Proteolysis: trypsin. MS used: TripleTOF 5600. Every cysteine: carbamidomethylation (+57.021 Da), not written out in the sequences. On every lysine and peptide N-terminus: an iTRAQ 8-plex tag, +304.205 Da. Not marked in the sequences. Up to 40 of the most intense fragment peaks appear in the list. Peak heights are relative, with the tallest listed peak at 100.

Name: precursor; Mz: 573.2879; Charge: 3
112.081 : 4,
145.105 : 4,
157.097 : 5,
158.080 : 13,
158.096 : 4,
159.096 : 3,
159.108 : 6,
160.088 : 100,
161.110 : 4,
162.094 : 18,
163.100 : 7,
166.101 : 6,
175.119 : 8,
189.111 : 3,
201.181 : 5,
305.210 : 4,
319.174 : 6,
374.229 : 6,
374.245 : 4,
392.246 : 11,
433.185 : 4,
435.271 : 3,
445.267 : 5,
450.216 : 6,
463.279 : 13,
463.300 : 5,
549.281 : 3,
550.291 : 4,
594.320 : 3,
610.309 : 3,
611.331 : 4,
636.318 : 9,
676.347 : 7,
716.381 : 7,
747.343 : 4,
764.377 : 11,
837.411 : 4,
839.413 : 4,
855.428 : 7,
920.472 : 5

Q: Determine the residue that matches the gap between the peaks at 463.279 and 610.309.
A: Delta = 147.030; match: methionine (M) with oxidation (residue mass 147.035).

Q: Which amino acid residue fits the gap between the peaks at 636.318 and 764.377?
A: Observed 128.059, residue mass 128.059, matched to glutamine (Q).

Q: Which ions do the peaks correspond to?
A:
y1: 175.12
y3: 319.17
y3(2+): 160.09
y4: 450.22
y5: 549.28
y6: 636.32
y7: 764.38
y9: 920.47
b1: 392.25
b2: 463.28
b3: 610.31
b6: 855.43
y4-NH3: 433.19
y7-NH3: 747.34
b2-H2O: 445.27
b6-H2O: 837.41
GV internal: 157.10

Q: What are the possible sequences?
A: SAM[+15.9949]TSGVQSVMGSR (0.99)

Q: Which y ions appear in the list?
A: y1, y3, y4, y5, y6, y7 and y9.